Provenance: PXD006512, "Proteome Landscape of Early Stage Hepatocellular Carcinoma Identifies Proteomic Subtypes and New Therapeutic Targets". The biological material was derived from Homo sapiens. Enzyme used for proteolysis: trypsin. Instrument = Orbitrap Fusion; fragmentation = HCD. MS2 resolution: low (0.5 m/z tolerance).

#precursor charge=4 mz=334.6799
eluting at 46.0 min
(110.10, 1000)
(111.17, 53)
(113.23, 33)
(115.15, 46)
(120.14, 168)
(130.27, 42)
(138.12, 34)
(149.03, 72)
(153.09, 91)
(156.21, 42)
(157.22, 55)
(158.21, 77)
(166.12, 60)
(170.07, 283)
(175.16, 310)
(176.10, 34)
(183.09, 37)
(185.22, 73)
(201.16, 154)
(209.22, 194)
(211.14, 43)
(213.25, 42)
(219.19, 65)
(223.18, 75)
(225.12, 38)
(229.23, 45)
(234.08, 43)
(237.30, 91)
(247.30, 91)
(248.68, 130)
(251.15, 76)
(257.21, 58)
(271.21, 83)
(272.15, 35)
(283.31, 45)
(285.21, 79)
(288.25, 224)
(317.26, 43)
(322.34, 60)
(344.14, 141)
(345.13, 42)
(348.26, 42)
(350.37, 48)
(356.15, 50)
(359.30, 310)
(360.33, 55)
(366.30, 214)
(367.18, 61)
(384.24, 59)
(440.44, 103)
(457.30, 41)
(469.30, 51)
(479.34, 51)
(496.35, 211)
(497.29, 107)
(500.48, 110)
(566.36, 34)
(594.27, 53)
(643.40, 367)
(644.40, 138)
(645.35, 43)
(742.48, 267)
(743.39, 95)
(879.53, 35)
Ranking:
  PMDLHVFHALR (prob. 0.99)
Modified residues: none | Calculated monoisotopic mass: 1334.6918 Da | Precursor mass error: -0.9 ppm | Bond coverage: 9 of 10 | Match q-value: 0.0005 | Protein match: Prolow-density lipoprotein receptor-related protein 1 (LRP1, Q07954) | Organism: Homo sapiens | Measured neutral mass: 1334.690 Da
Matched peaks:
(110.10, 1000) [immonium H]
(111.17, 53) [unassigned]
(113.23, 33) [unassigned]
(115.15, 46) [unassigned]
(120.14, 168) [immonium F]
(130.27, 42) [unassigned]
(138.12, 34) [unassigned]
(149.03, 72) [unassigned]
(153.09, 91) [unassigned]
(156.21, 42) [unassigned]
(157.22, 55) [unassigned]
(158.21, 77) [unassigned]
(166.12, 60) [unassigned]
(170.07, 283) [unassigned]
(175.16, 310) [y1]
(176.10, 34) [unassigned]
(183.09, 37) [unassigned]
(185.22, 73) [unassigned]
(201.16, 154) [a2]
(209.22, 194) [unassigned]
(211.14, 43) [b2-H2O]
(213.25, 42) [unassigned]
(219.19, 65) [unassigned]
(223.18, 75) [unassigned]
(225.12, 38) [unassigned]
(229.23, 45) [b2]
(234.08, 43) [unassigned]
(237.30, 91) [unassigned]
(247.30, 91) [unassigned]
(248.68, 130) [unassigned]
(251.15, 76) [unassigned]
(257.21, 58) [unassigned]
(271.21, 83) [y2-NH3]
(272.15, 35) [unassigned]
(283.31, 45) [unassigned]
(285.21, 79) [unassigned]
(288.25, 224) [y2]
(317.26, 43) [unassigned]
(322.34, 60) [y5 2+]
(344.14, 141) [b3]
(345.13, 42) [unassigned]
(348.26, 42) [unassigned]
(350.37, 48) [unassigned]
(356.15, 50) [unassigned]
(359.30, 310) [y3]
(360.33, 55) [y3 isotope]
(366.30, 214) [unassigned]
(367.18, 61) [unassigned]
(384.24, 59) [unassigned]
(440.44, 103) [y7 2+]
(457.30, 41) [b4]
(469.30, 51) [unassigned]
(479.34, 51) [y4-NH3]
(496.35, 211) [y4]
(497.29, 107) [unassigned]
(500.48, 110) [unassigned]
(566.36, 34) [unassigned]
(594.27, 53) [b5]
(643.40, 367) [y5]
(644.40, 138) [y5 isotope]
(645.35, 43) [unassigned]
(742.48, 267) [y6]
(743.39, 95) [y6 isotope]
(879.53, 35) [y7]